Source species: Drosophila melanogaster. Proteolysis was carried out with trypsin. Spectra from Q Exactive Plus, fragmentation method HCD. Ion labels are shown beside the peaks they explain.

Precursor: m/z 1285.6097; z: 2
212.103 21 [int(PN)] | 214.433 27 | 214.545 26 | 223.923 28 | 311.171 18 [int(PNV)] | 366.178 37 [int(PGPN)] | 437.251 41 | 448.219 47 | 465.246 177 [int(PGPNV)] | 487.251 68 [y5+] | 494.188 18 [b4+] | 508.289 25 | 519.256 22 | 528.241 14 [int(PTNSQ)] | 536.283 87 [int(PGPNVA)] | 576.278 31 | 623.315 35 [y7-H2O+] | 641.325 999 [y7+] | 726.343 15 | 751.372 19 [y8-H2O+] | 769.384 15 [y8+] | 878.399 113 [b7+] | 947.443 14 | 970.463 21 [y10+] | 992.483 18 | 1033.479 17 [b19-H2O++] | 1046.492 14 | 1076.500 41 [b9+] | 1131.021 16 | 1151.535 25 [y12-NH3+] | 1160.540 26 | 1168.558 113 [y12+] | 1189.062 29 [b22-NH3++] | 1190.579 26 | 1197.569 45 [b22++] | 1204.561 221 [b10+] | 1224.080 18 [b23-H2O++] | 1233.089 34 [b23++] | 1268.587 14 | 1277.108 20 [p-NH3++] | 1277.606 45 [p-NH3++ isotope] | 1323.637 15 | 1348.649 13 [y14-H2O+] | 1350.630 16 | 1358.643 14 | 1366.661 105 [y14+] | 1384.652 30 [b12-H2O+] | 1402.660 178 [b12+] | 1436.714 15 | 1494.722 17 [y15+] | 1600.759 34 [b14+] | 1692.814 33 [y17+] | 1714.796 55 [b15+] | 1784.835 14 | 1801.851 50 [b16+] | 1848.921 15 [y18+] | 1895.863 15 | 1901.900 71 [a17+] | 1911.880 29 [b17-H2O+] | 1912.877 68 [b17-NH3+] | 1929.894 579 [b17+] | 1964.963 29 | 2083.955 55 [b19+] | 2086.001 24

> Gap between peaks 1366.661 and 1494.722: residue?
The gap equals 128.061 and corresponds to glutamine (Q), which has a residue mass of 128.059.

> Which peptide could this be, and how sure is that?
SYQDIDRPTQPTPTNSQPGPNVAS (confidence 99%)